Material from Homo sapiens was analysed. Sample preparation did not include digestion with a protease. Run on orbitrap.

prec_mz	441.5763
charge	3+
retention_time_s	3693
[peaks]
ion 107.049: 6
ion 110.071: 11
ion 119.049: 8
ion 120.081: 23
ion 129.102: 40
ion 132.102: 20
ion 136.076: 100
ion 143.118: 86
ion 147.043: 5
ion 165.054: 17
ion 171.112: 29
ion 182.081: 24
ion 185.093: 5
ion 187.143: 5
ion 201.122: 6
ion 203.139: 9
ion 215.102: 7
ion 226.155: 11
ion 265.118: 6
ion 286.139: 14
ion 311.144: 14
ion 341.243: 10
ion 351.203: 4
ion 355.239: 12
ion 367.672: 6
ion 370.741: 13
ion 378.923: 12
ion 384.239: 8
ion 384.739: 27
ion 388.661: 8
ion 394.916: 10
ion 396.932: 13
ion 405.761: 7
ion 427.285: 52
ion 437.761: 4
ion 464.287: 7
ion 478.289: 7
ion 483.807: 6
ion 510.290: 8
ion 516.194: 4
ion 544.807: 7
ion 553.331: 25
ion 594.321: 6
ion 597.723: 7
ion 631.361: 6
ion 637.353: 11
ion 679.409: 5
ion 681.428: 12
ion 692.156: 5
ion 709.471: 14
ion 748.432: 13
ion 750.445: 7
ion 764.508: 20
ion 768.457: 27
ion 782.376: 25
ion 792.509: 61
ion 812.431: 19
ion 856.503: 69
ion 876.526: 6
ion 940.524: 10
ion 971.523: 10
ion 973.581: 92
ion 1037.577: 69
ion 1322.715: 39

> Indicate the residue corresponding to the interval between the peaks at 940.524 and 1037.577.
The observed gap, 97.053, agrees with the residue mass of proline (P), 97.053.

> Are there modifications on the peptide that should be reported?
Yes, report oxidation on M10.

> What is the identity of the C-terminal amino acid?
Residue: tyrosine (Y).

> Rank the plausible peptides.
AVDPKTRLLM[+15.9949]Y - secure

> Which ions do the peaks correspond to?
immonium Y	136.076
a2	143.118
b2	171.112
y1	182.081
y2-64	265.118
b3	286.139
y8-18^2+	510.290
b6-18	594.321
int PKTRLL	709.471
y6-64	748.432
y6	812.431
y7-64	876.526
y7	940.524
y8-64	973.581
y8	1037.577
precursor	1322.715

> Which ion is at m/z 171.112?
Ion: b2. m/z: 171.112. Corresponds to the first 2 residues (AV), charge 1+.

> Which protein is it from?
Serine/threonine-protein kinase RIO3 (RIOK3, O14730), residues 232 to 242.

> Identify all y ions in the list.
y1, y6, y7 and y8.

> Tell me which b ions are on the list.
b2 and b3.